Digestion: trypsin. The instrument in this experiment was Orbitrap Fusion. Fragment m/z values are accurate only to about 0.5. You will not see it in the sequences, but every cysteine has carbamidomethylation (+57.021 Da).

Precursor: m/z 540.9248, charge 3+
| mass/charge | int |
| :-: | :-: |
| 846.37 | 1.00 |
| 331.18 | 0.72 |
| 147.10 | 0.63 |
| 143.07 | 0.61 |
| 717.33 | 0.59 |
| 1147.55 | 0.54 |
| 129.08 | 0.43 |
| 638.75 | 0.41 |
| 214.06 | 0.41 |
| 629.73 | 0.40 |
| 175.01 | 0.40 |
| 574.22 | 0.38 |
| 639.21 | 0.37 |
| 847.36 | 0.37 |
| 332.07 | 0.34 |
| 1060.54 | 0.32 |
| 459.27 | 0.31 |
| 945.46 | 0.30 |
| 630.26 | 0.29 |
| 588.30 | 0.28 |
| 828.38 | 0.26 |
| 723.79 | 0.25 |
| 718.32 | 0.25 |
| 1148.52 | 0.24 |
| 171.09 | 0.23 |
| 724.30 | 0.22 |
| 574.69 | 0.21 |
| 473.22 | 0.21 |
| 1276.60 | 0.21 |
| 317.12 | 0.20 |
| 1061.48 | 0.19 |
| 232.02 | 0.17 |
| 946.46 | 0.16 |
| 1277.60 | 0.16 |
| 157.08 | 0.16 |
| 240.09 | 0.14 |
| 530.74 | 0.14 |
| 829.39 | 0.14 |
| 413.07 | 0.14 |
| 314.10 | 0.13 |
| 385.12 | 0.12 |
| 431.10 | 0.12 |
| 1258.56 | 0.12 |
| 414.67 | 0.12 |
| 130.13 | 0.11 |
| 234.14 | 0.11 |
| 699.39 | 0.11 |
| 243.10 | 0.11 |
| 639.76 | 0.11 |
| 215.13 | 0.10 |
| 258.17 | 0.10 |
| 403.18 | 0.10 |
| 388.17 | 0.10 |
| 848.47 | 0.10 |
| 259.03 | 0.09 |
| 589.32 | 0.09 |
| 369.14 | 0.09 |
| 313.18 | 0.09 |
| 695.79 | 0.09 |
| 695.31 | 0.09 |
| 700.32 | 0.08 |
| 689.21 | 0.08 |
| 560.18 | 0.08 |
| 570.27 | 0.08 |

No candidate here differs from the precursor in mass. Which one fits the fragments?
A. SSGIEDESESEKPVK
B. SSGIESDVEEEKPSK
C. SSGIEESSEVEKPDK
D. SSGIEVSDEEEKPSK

Best fit: B

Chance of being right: 0.99
Matched peaks:
129.08 y1-H2O
147.10 y1
157.08 b2-H2O
175.01 b2
214.06 b3-H2O
232.02 b3
234.14 y2
313.18 y3-H2O
314.10 y3-NH3
317.12 a4
331.18 y3
388.17 b8²⁺
414.67 y7-H2O²⁺
459.27 y4
473.22 y8²⁺
530.74 y9²⁺
570.27 y5-H2O
574.22 y10²⁺
588.30 y5
589.32 y5 M+1
638.75 y11²⁺
695.79 y12²⁺
699.39 y6-H2O
717.33 y6
718.32 y6 M+1
723.79 y13²⁺
828.38 y7-H2O
829.39 y7-H2O M+1
846.37 y7
847.36 y7 M+1
945.46 y8
946.46 y8 M+1
1060.54 y9
1061.48 y9 M+1
1147.55 y10
1148.52 y10 M+1
1258.56 y11-H2O
1276.60 y11
1277.60 y11 M+1